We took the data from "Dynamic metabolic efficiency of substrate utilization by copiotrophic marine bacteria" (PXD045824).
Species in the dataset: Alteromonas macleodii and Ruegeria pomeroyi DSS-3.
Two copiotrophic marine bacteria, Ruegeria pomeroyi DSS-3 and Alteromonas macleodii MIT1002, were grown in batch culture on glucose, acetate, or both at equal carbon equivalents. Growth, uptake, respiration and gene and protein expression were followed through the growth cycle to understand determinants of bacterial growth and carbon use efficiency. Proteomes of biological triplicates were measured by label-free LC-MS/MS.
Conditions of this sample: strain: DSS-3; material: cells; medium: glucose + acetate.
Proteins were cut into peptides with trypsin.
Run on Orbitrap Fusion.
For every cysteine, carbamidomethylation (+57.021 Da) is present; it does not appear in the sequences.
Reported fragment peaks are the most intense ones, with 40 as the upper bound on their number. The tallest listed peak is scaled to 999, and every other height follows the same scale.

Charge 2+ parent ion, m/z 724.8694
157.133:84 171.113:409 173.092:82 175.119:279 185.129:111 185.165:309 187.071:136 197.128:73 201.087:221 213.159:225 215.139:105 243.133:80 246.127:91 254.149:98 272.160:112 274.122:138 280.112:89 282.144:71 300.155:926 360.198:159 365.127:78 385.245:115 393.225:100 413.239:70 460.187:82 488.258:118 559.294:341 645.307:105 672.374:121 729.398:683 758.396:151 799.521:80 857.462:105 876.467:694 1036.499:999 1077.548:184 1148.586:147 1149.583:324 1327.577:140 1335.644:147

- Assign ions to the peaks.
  [(175.119, "y1 +R"), (360.198, "y4 +GGA"), (488.258, "y5 +Q"), (559.294, "y6 +A"), (672.374, "y7 +L"), (729.398, "y8 +G"), (876.467, "y9 +F"), (1036.499, "y10 +C"), (1149.583, "y11 +I"), (1335.644, "y13 +GE"), (171.113, "b2 +IG"), (300.155, "b3 +E"), (413.239, "b4 +I"), (282.144, "b3-H2O"), (272.160, "a3"), (385.245, "a4"), (157.133, "internal-LA-CO"), (185.129, "internal-LA"), (187.071, "internal-GE"), (215.139, "internal-EI-CO"), (243.133, "internal-EI"), (246.127, "internal-IC-CO"), (274.122, "internal-IC"), (365.127, "internal-CFG"), (460.187, "internal-GEIC")]

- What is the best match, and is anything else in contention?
  IGEICFGLAQGGAR
Match confidence: 0.99

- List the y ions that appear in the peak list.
  y1, y4, y5, y6, y7, y8, y9, y10, y11 and y13.

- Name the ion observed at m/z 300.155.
  The peak at m/z 300.155 is the ion b3, which here means the first 3 residues (IGE), charge 1+.

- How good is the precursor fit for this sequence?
  Error 0.0 ppm vs. calculated m/z 724.8694.